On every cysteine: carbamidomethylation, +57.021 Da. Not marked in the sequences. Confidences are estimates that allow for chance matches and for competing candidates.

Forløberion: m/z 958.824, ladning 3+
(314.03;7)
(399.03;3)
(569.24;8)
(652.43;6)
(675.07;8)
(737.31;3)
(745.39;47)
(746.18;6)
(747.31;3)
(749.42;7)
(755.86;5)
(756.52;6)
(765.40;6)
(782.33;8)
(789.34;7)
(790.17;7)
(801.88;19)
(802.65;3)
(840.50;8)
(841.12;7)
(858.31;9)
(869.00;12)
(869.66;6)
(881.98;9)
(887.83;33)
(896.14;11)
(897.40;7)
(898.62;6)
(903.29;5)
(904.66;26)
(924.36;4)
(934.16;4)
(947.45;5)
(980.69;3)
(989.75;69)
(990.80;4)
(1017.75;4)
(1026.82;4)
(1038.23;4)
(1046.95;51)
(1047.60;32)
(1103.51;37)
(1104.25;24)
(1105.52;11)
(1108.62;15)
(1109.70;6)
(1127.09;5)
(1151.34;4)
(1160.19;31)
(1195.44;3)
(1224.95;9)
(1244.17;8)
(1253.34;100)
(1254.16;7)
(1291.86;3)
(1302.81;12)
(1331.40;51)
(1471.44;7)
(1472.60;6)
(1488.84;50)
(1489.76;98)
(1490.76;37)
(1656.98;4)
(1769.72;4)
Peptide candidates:
1. NVGVGELLNGQQTESGETALKPYQEGR (confidence 0.90)
Mods: none; Molecular formula: C121H196N36O45; Theoretical neutral mass: 2873.4155 Da; Intensity explained: 45%; Bonds covered: 12 of 26; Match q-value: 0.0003; Protein: NADPH-Fe(3+) oxidoreductase subunit beta (sfrB_1, A0A1F2PN91)
Assigned peaks: y6 = 749.42; y11 = 1291.86; y12²⁺ = 675.07; y16²⁺ = 897.40; y18²⁺ = 989.75; y19²⁺ = 1046.95; y20²⁺ = 1103.51; y21²⁺ = 1160.19; y22²⁺ = 1224.95; y23²⁺ = 1253.34; y24²⁺ = 1302.81; y24³⁺ = 869.00; y25²⁺ = 1331.40; y25³⁺ = 887.83; b8 = 782.33; y23-H2O²⁺ = 1244.17; b8-NH3 = 765.40; b19-H2O²⁺ = 934.16

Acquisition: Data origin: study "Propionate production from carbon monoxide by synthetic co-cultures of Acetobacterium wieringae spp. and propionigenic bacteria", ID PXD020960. Organisms in this study: Acetobacterium wieringae and Anaerotignum neopropionicum DSM 3847. Enzymatic digestion was performed using trypsin. The fragmentation method was CID, and the measurements were made on LTQ Orbitrap. Fragments were measured at unit resolution, so match them within 0.5 m/z.